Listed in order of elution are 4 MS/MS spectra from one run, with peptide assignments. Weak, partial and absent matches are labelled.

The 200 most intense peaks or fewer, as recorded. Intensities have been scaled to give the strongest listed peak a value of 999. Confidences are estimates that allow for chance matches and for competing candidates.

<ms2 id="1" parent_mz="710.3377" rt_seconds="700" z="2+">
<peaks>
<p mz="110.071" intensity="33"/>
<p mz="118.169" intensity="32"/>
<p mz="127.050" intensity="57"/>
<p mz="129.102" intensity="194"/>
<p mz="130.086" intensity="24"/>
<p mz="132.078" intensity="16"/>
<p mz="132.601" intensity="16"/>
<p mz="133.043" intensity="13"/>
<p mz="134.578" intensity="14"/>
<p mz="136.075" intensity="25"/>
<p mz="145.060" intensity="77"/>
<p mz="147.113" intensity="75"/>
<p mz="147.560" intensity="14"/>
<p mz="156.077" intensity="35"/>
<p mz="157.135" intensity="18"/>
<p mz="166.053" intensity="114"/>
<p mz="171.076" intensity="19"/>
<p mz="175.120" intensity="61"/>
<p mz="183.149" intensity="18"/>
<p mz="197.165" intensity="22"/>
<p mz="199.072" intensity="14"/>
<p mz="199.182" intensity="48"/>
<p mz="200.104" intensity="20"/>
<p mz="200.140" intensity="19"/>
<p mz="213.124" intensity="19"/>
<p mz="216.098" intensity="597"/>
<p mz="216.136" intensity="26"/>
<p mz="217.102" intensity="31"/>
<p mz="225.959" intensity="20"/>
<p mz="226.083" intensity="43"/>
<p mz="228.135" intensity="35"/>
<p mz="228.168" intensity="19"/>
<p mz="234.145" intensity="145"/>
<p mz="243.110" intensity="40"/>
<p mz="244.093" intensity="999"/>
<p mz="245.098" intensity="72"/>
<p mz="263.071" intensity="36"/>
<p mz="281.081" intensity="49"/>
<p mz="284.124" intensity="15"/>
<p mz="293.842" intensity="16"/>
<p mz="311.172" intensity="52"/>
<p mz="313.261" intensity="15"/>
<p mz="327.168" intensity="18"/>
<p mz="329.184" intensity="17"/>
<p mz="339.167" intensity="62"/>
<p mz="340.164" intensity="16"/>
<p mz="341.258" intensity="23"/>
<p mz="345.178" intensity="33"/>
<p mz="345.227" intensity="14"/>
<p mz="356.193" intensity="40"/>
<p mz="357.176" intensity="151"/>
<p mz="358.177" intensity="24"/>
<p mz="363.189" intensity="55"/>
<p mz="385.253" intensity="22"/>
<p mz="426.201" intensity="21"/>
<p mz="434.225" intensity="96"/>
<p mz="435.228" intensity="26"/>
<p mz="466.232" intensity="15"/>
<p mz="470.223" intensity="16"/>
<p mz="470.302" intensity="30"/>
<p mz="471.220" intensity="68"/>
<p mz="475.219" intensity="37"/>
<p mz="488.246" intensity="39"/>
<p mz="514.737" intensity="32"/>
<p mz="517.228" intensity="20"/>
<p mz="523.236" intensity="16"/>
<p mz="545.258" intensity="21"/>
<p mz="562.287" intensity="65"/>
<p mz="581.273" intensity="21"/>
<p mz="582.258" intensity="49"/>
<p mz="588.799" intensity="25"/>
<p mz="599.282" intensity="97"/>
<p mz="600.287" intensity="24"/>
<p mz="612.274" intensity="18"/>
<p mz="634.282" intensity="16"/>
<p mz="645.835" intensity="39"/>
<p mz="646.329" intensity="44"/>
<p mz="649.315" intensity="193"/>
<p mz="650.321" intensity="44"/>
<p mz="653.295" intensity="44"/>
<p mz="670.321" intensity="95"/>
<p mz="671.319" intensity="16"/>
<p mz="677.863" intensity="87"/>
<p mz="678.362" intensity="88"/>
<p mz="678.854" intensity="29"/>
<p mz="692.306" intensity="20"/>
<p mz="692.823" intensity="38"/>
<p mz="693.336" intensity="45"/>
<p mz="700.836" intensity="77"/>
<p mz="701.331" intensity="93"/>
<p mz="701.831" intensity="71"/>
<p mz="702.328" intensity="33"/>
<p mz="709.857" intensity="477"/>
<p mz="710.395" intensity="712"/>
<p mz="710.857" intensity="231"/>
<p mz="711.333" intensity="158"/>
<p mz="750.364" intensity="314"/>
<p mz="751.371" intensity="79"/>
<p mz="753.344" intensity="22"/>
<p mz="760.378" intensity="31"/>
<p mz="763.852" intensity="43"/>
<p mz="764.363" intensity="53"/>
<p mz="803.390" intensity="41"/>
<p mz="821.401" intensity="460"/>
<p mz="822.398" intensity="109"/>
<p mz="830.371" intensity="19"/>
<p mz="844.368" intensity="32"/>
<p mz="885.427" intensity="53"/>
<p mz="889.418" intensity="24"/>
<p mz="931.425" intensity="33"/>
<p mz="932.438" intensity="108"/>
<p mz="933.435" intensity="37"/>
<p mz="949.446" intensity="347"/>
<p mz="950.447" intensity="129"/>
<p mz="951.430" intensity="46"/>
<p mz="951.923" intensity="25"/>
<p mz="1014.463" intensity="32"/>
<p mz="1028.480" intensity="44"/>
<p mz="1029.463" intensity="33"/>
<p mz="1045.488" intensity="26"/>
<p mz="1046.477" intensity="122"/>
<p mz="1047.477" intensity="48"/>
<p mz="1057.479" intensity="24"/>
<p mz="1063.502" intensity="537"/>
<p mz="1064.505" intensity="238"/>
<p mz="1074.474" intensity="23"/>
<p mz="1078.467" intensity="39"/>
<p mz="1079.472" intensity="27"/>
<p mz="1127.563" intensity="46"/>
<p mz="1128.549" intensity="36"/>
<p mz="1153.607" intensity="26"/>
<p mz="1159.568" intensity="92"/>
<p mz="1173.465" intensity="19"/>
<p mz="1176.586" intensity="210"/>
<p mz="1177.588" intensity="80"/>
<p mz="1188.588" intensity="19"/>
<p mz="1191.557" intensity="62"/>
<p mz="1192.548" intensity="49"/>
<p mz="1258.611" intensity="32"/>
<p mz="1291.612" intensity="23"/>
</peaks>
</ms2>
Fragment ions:
129.10 → y1-H2O
130.09 → y1-NH3
147.11 → y1
216.10 → a2
216.14 → y2-H2O
217.10 → a2 iso1
226.08 → b2-H2O
234.15 → y2
244.09 → b2
245.10 → b2 iso1
345.18 → y3-H2O
363.19 → y3
466.23 → y8-H2O²⁺
581.27 → b5-H2O
582.26 → b5-NH3
588.80 → y10²⁺
599.28 → b5
600.29 → b5 iso1
701.33 → precursor-H2O²⁺
701.83 → precursor-H2O²⁺ iso1
702.33 → precursor-H2O²⁺ iso2
803.39 → y7-H2O
821.40 → y7
822.40 → y7 iso1
932.44 → y8-NH3
933.44 → y8-NH3 iso1
949.45 → y8
950.45 → y8 iso1
1057.48 → b9
1159.57 → y10-NH3
1176.59 → y10
1177.59 → y10 iso1
1291.61 → y11
Proposed peptide: QDARQDSKQESK
Match confidence: about even

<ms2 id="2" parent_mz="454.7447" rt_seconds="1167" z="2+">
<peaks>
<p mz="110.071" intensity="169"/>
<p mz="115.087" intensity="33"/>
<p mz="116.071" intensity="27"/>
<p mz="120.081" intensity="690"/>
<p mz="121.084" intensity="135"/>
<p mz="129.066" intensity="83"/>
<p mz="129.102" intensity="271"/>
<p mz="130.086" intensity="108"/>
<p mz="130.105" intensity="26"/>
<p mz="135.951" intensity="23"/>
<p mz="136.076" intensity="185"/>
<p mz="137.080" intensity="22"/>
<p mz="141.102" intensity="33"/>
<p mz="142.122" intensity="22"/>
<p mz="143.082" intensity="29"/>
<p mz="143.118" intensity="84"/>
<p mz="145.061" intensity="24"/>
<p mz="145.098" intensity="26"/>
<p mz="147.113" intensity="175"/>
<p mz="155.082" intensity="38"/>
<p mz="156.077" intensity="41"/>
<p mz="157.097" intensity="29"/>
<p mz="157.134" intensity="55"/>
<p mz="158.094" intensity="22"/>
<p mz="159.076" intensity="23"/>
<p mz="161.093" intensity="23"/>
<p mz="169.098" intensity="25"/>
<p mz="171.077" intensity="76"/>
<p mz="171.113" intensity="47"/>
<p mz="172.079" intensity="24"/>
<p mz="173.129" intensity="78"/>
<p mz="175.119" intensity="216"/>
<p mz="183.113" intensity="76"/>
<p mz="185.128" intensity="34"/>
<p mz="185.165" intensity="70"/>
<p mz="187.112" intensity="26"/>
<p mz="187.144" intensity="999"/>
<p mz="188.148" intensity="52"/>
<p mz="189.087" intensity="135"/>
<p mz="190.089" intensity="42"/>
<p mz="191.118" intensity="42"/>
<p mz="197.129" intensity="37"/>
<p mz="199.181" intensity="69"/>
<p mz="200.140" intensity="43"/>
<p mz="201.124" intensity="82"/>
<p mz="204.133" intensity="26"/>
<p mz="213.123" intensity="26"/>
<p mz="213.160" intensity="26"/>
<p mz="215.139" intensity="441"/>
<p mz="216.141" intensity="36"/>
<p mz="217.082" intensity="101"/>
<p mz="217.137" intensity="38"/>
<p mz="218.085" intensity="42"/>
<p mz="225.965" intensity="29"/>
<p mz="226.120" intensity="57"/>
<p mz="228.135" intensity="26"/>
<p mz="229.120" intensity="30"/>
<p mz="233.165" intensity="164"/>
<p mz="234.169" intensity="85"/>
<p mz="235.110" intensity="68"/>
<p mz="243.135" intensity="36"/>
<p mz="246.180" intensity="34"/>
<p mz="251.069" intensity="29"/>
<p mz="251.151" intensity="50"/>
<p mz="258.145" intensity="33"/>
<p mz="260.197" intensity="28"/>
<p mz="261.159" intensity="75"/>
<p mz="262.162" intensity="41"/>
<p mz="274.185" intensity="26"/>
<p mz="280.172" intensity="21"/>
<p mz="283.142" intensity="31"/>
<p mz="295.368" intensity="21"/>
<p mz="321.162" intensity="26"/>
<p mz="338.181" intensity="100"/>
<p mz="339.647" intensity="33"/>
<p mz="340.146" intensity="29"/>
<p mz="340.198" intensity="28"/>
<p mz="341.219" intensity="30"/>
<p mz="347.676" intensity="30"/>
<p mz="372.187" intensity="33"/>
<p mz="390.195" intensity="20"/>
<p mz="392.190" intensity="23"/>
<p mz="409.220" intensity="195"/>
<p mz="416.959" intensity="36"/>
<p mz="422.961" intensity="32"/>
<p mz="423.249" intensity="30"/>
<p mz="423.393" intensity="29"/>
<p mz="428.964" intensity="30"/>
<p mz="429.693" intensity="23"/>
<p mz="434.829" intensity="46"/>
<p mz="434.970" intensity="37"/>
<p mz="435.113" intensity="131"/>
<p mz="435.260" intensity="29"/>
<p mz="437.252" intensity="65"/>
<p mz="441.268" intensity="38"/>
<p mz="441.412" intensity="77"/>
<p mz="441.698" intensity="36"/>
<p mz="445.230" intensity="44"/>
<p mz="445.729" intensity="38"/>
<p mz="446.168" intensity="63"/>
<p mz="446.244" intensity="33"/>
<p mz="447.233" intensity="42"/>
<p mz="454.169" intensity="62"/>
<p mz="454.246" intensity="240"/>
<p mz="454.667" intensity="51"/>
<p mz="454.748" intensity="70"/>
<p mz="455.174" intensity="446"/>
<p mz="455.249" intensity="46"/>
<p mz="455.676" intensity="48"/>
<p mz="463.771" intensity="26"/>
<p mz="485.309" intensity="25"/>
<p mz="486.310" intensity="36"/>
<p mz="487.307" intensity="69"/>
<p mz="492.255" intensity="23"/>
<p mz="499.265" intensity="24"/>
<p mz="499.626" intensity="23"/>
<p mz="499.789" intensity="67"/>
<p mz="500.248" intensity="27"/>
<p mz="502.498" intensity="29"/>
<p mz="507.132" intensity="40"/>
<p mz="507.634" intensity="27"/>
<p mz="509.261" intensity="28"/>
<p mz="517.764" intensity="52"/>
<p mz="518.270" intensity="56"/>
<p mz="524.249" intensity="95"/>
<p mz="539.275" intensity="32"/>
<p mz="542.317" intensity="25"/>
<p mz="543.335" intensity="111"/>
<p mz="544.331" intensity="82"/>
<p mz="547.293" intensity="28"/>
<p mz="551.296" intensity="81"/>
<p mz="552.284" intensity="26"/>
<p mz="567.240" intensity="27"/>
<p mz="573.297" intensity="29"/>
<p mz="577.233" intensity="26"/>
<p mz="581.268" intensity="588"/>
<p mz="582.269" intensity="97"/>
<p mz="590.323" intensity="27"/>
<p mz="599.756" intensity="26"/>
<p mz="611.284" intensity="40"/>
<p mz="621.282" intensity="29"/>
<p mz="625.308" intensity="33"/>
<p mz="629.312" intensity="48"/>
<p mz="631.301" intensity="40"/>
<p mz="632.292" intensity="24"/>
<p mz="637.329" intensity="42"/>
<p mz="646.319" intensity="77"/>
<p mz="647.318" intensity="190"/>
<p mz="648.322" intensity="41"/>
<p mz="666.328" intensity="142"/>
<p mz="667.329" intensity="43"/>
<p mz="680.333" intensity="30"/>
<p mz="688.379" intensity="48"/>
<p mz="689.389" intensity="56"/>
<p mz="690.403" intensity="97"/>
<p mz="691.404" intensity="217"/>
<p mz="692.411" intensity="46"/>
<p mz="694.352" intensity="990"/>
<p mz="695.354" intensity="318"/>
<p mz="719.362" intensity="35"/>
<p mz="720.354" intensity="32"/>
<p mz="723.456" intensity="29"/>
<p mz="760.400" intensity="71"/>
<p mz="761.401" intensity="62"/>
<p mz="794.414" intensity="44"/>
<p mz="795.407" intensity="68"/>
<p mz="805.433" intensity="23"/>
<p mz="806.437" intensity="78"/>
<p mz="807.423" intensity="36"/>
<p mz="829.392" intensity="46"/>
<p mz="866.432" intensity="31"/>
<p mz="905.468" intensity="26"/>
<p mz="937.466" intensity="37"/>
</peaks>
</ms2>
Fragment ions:
136.08 → imm Y
137.08 → imm Y iso1
158.09 → y1-NH3
175.12 → y1
187.14 → a2
188.15 → a2 iso1
197.13 → b2-H2O
215.14 → b2
216.14 → b2 iso1
338.18 → y2
347.68 → y6²⁺
392.19 → y3-NH3
409.22 → y3
454.75 → precursor²⁺
455.25 → precursor²⁺ iso1
524.25 → y4
581.27 → y5
582.27 → y5 iso1
694.35 → y6
695.35 → y6 iso1
Proposed peptide: TLIGDAYR
Match confidence: almost certain

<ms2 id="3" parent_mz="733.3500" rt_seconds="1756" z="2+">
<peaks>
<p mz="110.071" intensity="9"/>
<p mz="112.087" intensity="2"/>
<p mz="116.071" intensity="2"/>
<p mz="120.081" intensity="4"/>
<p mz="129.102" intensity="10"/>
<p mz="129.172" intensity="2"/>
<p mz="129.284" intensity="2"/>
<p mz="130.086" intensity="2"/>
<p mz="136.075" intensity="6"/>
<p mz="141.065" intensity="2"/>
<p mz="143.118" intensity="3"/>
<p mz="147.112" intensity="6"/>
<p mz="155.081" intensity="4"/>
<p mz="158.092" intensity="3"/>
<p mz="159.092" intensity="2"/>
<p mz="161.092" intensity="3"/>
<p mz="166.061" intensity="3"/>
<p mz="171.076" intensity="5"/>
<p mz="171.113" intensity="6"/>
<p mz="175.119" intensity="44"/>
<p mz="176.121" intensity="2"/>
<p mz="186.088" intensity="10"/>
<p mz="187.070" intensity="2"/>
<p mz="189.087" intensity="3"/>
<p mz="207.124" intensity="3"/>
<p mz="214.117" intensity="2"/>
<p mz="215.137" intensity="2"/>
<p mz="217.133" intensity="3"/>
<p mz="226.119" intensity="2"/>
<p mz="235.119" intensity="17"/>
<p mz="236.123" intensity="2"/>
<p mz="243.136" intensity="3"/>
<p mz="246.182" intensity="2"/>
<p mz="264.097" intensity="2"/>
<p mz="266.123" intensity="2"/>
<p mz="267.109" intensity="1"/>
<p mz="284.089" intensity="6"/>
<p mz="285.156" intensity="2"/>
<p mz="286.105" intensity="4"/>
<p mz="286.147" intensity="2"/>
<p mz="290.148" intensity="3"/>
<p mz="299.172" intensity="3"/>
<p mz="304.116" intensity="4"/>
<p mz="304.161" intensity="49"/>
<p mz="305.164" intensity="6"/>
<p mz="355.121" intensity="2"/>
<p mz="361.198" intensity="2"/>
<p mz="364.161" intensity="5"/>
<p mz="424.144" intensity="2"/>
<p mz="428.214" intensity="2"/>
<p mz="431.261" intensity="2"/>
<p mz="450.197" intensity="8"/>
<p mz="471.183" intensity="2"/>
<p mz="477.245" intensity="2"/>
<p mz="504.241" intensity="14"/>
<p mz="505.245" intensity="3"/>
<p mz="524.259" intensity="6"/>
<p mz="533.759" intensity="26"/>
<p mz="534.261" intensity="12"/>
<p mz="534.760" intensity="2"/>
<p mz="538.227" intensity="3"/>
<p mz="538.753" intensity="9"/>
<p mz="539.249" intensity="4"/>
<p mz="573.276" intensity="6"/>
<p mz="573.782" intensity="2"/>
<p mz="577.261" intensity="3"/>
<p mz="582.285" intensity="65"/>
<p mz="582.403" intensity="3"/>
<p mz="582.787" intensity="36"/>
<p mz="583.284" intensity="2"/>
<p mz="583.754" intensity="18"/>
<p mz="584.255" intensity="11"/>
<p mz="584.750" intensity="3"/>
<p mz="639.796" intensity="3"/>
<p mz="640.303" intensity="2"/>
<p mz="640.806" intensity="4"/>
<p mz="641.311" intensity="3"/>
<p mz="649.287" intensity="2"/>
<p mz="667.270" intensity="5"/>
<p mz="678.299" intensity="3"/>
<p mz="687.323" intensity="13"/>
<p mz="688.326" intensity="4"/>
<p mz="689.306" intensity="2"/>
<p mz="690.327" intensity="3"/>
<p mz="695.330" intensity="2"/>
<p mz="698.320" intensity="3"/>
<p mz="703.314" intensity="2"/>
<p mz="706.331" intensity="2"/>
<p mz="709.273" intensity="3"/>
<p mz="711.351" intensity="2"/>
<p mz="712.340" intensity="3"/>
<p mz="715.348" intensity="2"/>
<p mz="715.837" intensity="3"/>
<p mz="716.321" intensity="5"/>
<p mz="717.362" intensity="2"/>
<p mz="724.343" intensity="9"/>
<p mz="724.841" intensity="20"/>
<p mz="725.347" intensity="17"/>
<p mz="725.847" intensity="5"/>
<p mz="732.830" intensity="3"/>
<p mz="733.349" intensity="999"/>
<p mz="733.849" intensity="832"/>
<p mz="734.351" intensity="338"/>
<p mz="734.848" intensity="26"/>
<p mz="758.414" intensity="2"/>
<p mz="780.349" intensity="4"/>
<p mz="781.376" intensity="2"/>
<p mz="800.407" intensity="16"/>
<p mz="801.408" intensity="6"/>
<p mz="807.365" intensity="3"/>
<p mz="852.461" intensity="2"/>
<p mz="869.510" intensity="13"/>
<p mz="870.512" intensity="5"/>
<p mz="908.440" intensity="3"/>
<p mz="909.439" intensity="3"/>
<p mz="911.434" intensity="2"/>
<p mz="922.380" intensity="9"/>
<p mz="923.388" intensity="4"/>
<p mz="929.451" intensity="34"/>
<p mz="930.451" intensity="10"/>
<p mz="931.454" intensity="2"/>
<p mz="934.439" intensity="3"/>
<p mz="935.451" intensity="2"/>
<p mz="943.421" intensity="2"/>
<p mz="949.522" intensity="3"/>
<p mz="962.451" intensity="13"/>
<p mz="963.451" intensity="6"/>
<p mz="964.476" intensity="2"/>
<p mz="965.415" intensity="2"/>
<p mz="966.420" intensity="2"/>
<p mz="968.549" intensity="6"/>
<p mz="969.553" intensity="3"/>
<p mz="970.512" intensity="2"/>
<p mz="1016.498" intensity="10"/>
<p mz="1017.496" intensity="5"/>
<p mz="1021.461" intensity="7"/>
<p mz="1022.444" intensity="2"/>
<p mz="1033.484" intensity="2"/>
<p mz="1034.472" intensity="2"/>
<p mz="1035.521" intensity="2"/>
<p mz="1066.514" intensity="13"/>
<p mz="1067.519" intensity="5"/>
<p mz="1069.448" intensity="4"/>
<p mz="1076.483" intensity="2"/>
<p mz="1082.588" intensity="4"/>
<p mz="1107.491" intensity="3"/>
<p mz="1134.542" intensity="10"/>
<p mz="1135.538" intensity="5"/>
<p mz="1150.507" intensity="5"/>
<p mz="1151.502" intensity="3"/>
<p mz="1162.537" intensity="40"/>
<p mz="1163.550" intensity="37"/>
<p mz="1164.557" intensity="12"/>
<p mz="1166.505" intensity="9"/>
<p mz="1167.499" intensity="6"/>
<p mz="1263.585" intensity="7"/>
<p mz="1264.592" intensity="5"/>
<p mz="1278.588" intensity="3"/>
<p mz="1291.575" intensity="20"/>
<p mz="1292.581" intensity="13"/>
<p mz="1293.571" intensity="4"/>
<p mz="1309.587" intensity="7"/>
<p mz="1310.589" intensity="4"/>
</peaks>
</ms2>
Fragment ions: none made
Proposed peptide: no confident match

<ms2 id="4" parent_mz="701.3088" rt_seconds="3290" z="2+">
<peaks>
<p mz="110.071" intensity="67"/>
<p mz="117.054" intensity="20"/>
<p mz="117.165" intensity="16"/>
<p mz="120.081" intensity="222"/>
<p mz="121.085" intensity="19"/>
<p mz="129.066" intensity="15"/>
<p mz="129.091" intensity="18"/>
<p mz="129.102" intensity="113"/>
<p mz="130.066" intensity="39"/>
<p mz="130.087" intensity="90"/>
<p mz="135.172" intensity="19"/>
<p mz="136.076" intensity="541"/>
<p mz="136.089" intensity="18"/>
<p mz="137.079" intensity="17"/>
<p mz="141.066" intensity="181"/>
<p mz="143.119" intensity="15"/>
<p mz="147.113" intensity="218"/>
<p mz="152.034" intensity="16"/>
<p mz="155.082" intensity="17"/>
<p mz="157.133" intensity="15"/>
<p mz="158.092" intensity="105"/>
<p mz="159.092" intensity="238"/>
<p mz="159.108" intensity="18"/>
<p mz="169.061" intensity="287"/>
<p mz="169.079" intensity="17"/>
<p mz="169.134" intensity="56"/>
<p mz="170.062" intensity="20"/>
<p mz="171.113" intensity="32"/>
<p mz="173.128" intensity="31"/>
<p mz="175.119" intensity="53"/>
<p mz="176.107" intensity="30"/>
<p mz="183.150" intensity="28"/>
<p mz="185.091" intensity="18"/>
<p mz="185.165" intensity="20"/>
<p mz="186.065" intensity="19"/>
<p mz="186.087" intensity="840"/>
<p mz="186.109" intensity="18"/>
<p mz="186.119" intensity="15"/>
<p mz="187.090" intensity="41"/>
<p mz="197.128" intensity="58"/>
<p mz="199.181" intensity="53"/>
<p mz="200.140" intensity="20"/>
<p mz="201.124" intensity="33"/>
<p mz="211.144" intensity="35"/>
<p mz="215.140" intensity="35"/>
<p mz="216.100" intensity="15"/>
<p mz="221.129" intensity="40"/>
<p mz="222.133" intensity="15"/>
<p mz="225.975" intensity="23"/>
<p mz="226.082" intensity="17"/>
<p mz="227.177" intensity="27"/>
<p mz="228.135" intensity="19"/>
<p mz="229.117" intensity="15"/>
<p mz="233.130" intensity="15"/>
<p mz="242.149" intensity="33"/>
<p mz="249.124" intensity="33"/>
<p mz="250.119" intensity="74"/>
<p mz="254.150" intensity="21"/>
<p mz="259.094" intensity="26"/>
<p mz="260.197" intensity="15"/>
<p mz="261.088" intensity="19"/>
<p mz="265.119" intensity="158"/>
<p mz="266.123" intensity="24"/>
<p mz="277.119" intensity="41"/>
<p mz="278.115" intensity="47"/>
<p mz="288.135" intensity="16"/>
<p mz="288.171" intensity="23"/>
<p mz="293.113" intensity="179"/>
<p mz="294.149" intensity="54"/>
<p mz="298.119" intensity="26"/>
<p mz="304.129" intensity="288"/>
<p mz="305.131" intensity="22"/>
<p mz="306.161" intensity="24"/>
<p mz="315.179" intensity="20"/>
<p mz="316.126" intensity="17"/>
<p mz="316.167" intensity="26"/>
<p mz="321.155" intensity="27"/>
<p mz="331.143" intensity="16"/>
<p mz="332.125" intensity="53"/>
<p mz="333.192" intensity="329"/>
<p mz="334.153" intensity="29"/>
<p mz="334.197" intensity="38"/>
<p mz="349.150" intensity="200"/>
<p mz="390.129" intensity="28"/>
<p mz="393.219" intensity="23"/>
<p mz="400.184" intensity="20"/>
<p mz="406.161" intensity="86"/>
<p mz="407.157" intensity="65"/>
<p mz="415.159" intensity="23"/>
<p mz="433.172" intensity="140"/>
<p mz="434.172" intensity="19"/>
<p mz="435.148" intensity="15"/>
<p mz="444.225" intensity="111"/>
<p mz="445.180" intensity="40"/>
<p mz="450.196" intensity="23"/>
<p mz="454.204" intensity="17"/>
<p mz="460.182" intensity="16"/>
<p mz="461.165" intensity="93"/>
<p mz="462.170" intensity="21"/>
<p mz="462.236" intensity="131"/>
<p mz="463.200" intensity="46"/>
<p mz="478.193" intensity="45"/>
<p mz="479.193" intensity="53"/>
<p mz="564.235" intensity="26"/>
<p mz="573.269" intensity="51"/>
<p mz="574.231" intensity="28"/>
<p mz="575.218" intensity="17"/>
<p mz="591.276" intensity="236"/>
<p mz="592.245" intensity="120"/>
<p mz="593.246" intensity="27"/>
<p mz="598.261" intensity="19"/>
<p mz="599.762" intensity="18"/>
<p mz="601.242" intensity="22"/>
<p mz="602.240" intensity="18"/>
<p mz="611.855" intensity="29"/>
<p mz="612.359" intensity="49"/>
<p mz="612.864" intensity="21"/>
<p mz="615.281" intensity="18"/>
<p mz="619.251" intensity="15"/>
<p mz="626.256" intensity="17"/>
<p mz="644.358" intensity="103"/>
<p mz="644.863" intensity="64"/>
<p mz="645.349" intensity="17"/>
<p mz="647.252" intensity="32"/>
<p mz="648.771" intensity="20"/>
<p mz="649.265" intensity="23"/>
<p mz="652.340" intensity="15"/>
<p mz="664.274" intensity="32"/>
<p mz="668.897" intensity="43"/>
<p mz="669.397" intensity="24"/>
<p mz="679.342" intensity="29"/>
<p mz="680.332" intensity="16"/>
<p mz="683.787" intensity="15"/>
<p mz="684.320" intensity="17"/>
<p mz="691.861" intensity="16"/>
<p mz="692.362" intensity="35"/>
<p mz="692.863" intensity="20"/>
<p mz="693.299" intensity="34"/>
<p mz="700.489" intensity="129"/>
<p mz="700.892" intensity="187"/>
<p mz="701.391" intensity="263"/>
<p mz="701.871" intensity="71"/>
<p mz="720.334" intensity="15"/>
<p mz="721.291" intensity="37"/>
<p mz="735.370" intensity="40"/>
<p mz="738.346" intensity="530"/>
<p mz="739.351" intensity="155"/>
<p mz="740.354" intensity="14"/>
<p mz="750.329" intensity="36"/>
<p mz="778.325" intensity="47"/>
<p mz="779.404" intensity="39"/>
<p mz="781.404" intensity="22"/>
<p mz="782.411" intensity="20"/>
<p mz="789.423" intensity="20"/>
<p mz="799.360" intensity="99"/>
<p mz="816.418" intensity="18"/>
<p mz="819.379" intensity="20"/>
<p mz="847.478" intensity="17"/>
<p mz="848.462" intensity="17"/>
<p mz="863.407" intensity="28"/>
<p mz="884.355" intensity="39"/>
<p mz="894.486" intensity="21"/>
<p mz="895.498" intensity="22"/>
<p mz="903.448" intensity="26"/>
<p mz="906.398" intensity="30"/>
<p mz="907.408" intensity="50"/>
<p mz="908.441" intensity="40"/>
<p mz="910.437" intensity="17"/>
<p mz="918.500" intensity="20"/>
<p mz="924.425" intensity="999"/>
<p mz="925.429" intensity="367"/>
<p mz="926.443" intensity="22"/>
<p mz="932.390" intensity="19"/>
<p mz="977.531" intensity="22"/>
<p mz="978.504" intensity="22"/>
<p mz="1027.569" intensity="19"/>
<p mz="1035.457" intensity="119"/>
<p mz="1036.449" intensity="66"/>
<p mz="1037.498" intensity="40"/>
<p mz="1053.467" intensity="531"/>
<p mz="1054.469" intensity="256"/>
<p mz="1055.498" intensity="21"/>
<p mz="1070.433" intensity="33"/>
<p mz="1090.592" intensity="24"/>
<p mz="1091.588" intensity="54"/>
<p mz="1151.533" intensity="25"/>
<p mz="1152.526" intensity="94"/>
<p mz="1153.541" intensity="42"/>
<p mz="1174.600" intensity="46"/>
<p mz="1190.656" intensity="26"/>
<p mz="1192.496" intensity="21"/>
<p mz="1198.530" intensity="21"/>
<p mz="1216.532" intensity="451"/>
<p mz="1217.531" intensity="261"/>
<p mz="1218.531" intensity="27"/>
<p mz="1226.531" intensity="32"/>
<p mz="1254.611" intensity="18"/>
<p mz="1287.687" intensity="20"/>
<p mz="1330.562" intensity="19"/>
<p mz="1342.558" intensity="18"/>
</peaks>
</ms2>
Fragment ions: none made
Proposed peptide: no peptide assigned

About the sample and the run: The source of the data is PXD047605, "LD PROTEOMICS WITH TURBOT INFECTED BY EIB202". Source species: Scophthalmus maximus. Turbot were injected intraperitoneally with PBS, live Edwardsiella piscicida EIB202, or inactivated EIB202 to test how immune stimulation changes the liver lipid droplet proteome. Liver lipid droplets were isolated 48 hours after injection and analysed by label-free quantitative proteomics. Experimental condition: material: liver lipid droplets; time: 48 hours post-injection; treatment: PBS injection (control). The enzyme used for digestion was trypsin. Acquisition details: instrument Q Exactive HF, fragmentation HCD.